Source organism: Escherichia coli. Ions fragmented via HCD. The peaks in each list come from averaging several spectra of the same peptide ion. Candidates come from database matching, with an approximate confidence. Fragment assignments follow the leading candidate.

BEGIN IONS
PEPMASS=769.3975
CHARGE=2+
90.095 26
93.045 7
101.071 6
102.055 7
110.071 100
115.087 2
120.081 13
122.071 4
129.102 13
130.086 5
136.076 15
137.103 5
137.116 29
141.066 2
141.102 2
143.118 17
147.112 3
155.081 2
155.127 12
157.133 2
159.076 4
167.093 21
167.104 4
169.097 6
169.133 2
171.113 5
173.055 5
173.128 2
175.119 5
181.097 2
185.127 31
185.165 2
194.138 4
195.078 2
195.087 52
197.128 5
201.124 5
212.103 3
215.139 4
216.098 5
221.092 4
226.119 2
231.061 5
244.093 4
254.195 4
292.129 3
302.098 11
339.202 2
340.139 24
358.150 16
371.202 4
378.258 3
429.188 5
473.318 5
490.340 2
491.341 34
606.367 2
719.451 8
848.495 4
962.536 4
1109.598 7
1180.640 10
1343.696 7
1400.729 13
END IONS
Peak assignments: 110.07 Imm-H, 195.09 b2, 491.34 y4, 185.13 y1, 340.14 b3-18, 167.09 a2, 143.12 internal-LG-28, 358.15 b3, 136.08 Imm-Y, 120.08 Imm-F, 1400.73 y12, 1180.64 y10, 719.45 y6, 1109.60 y9, 102.06 Imm-E, 1343.70 y11, 429.19 b4, 171.11 internal-LG, 216.10 internal-NE-28, 221.09 internal-GY, 962.54 y8, 244.09 internal-NE, 848.50 y7, 194.14 internal-GK[Label:13C(6)15N(2)], 292.13 internal-GYA, 378.26 y3, 606.37 y5
Proposed peptides:
- HGYAFNELDLGK[Label:13C(6)15N(2)]R[Label:13C(6)15N(4)] 99%
Mods: a heavy SILAC label on K12 and a heavy SILAC label on R13; Molecular formula: C56[13C]12H102N14[15N]6O20; Theoretical neutral mass: 1536.7804 Da; Matched intensity: 67%; Species: Escherichia coli